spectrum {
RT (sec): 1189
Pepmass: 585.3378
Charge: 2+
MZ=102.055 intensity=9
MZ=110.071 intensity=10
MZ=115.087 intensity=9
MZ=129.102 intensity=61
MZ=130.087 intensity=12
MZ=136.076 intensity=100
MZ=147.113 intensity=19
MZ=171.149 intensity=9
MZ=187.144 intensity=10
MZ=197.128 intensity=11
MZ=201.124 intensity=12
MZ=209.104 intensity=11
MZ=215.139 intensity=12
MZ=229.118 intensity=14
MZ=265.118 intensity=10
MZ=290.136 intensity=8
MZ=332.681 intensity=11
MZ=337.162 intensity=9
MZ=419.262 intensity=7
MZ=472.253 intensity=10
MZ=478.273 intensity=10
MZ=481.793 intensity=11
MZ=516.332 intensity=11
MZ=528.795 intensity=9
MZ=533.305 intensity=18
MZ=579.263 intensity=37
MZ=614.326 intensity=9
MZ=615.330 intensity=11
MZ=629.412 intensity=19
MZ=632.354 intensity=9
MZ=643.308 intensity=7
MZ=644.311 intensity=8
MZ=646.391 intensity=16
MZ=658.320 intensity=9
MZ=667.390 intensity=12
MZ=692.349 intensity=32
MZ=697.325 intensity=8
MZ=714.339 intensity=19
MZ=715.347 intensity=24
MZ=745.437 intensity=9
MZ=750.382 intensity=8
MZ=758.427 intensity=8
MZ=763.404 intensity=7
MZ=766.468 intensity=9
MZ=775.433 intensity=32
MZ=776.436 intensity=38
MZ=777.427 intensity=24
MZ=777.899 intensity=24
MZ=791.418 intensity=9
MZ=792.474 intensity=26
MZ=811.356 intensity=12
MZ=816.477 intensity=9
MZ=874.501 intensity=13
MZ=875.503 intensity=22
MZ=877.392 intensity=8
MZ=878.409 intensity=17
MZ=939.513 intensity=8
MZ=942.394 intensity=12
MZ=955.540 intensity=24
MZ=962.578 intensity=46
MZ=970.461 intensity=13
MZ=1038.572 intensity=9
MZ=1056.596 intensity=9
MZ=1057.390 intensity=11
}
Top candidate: ITYYIVNRK
P(correct): 99%
Modified residues: none
Calculated mass: 1168.6604 Da
Cleavages seen: 6 of 8
Precursor neutral mass: 1168.661 Da
Assignments:
129.102	y1-H2O
130.087	y1-NH3
136.076	imm(Y)
147.113	y1
187.144	a2
197.128	b2-H2O
215.139	b2
478.273	y7^2
516.332	y4
528.795	y8^2
629.412	y5
775.433	y6-NH3
792.474	y6
955.540	y7
1038.572	y8-H2O
1056.596	y8
Probably co-isolated: AHQQNIVPVVHQALAK, 3+, precursor 585.00. Ions: b2 209.104, b3 337.162, b5 579.263, y6 667.390, b6 692.349, b7 791.418, y9 962.578

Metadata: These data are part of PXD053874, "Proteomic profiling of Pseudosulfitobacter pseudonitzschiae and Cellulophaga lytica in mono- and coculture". Organisms in this study: Cellulophaga lytica and Pseudosulfitobacter pseudonitzschiae. Recorded for this sample: material: cells from agar colonies; medium: RMAR agar (1.2% agar). The digest was prepared with trypsin. Instrument used: Orbitrap Exploris 480. Fragmentation used: HCD.